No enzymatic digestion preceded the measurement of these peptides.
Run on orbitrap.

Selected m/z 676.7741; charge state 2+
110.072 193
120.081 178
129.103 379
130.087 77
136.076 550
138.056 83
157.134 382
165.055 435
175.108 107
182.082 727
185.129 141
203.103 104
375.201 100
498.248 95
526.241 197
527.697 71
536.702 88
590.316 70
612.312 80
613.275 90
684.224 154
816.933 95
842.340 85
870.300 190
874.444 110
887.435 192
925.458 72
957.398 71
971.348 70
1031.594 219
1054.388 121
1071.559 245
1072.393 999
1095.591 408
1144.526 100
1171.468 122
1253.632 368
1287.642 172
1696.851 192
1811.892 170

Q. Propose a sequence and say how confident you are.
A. TTWHSNDDDVY (prob. 0.99)

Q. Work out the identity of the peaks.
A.
ion	m/z
imm(H)	110.072
imm(Y)	136.076
a2	175.108
y1	182.082
b2	203.103
a4	498.248
b4	526.241
b9-H2O++	527.697
b9++	536.702
b5	613.275
b7	842.340
b9-H2O	1054.388
b9	1072.393
b10	1171.468